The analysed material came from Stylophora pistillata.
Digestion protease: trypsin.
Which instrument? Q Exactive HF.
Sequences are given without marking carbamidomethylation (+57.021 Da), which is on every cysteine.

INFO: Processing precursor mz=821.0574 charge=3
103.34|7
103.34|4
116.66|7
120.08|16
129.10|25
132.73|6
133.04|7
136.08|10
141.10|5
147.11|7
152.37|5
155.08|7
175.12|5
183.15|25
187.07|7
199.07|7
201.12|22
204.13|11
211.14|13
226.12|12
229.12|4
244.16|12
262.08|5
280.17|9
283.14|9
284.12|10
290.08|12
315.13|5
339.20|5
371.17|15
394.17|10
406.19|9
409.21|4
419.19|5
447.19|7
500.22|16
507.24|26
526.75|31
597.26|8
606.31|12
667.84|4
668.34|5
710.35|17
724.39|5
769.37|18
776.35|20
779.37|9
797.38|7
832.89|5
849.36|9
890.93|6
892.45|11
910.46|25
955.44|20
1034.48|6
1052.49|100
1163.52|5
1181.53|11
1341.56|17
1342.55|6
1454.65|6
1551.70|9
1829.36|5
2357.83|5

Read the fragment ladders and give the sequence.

The neutral mass is 2460.150 Da for the 3+ precursor at m/z 821.0574.

y-ion series, C-terminus onward, starting at 19.018 (water plus a proton):
y1 147.11: +128.09 = K
y2 204.13: +57.02 = G
y4 406.19: +202.06 = a gap that fits A + M, or D + S (order open)
y5 507.24: +101.05 = T
y6 606.31: +99.07 = V
y7 769.37: +163.06 = Y
y? 955.44: +186.07 = a gap that fits W, or A + D, or E + G (order open)
y? 1052.49: +97.05 = P
y? 1181.53: +129.04 = E
y? 1341.56: +160.03 = C(+57.02)
y? 1454.65: +113.09 = L/I
y? 1551.70: +97.05 = P
What is left from the last y ion to MH+: 909.46 = residues left unassigned

b series, reading in from the N-terminus, initial value a proton (1.007):
b? 187.07: +186.06 = a gap that fits W, or A + D, or E + G (order open)
b? 315.13: +128.06 = Q
b? 597.26: +282.13 = residues left unassigned
b? 710.35: +113.09 = L/I
b? 797.38: +87.03 = S
b? 910.46: +113.08 = L/I

Together the steps give [186.06 Da]Q[282.13 Da]LSLPLCEP[186.07 Da]YVT[202.06 Da]GK, with each open stretch written as its mass. Any L could be I.

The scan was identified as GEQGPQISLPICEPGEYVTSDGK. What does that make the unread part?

186.06: GE, 186.064 by calculation
282.13: GPQ, 282.133 by calculation
186.07: GE, 186.064 by calculation
202.06: SD, 202.059 by calculation
Peptide mass: 2460.148 Da (calculated).

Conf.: 0.99
Annotation: 1052.49 = y10 | 526.75 = y10(2+) | 507.24 = y5 | 129.10 = y1-18 | 910.46 = b9 | 183.15 = internal LP-28 | 201.12 = internal IS | 955.44 = y9 | 776.35 = y14(2+) | 769.37 = y7 | 1341.56 = y12 | 710.35 = b7 | 500.22 = internal PICE | 371.17 = internal PIC | 211.14 = internal LP | 226.12 = internal PQ | 290.08 = internal CE | 606.31 = y6 | 1181.53 = y11 | 892.45 = b9-18 | 204.13 = y2 | 136.08 = immonium Y | 284.12 = internal EPG | 779.37 = b8-18 | 1551.70 = y14 | 406.19 = y4 | 283.14 = internal QGP | 597.26 = b6 | 133.04 = immonium C(cam) | 447.19 = internal PGEY | 147.11 = y1 | 155.08 = internal GP | 797.38 = b8 | 187.07 = b2 | 1034.48 = y10-18 | 1454.65 = y13 | 339.20 = internal PQI | 262.08 = internal CE-28 | 315.13 = b3 | 1163.52 = y11-18 | 832.89 = y15(2+)